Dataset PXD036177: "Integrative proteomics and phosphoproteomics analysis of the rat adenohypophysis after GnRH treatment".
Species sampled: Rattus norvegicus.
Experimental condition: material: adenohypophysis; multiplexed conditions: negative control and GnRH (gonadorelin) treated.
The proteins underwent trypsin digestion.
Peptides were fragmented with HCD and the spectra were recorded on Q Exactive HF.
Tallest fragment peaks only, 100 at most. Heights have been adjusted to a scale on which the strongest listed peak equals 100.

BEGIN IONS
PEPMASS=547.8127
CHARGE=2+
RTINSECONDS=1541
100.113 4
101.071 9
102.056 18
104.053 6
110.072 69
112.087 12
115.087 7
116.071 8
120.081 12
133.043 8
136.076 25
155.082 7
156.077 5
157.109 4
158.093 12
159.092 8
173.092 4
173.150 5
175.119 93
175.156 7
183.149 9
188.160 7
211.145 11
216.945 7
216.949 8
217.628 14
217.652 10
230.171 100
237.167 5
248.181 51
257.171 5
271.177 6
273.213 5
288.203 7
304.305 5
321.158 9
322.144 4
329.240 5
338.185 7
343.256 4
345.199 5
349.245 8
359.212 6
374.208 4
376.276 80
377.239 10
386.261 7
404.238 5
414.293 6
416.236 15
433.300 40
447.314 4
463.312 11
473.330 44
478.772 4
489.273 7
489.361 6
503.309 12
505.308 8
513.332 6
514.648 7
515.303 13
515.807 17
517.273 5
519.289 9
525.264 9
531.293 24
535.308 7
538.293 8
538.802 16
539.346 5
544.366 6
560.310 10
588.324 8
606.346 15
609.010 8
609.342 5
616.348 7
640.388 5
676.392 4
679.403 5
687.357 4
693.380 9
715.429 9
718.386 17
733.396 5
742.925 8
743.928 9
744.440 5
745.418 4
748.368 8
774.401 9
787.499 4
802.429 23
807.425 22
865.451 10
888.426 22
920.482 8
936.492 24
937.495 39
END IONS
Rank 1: (+229.16)-FSAASNLR (confidence 99%)
Mods: a TMT 6/10/11-plex tag on the N-terminus | Calculated monoisotopic mass: 1093.6083 Da | Cleavages seen: 6 of 7 | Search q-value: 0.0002 | From protein: Zinc finger protein 771 (Zfp771, F1M1R7) | Taxon: Rattus norvegicus | Precursor neutral mass: 1093.611 Da
Fragment annotation: 112.087 = imm R-17; 120.081 = imm F; 157.109 = y1-18; 158.093 = y1-17; 175.119 = y1; 230.171 = whole tag; 271.177 = y2-17; 288.203 = y2; 349.245 = a1; 377.239 = b1; 489.273 = y4; 535.308 = b3; 538.802 = precursor-18^2; 560.310 = y5; 606.346 = b4; 693.380 = b5; 718.386 = y7; 807.425 = b6